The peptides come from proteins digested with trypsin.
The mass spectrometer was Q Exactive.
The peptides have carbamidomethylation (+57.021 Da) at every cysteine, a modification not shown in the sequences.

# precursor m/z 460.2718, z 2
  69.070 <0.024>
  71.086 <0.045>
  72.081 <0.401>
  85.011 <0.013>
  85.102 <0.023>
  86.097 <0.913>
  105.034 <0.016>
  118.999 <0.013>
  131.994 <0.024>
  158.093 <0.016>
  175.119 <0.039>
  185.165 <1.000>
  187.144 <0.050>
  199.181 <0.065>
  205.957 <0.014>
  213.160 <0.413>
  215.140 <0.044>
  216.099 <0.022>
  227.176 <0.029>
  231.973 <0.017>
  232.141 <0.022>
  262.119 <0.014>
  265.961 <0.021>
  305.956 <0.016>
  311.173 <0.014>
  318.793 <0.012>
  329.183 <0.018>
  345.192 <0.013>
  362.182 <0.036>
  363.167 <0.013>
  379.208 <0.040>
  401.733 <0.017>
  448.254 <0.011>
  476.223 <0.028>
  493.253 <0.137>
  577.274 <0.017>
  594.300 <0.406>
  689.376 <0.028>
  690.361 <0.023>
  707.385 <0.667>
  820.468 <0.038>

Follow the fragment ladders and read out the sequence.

The precursor ion (m/z 460.2718, charge 2+) has a neutral mass of 918.529 Da.

In the y series, reading runs from the C-terminus and begins at water plus a proton (19.018):
y1 175.119: +156.101 = R
y2 232.141: +57.022 = G
y3 379.208: +147.067 = F
y4 493.253: +114.045 = N
y5 594.300: +101.047 = T
y6 707.385: +113.085 = L/I
y7 820.468: +113.083 = L/I
Final y -> MH+: 99.07 = V

Peptide match VIITNFGR; calc. mass 918.529 Da. These steps cannot tell L from I.

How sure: confident, 99%
Peaks accounted for:
m/z 72.081: imm. V
m/z 86.097: imm. L/I
m/z 158.093: y1-NH3
m/z 175.119: y1
m/z 185.165: a2
m/z 187.144: internal IT-CO
m/z 199.181: internal II-CO
m/z 213.160: b2
m/z 215.140: internal IT
m/z 216.099: internal TN
m/z 227.176: internal II
m/z 232.141: y2
m/z 262.119: internal NF
m/z 311.173: internal ITN-H2O
m/z 329.183: internal ITN
m/z 345.192: y6-H2O 2+
m/z 362.182: y3-NH3
m/z 363.167: internal TNF
m/z 379.208: y3
m/z 401.733: y7-H2O 2+
m/z 476.223: y4-NH3
m/z 493.253: y4
m/z 577.274: y5-NH3
m/z 594.300: y5
m/z 689.376: y6-H2O
m/z 690.361: y6-NH3
m/z 707.385: y6
m/z 820.468: y7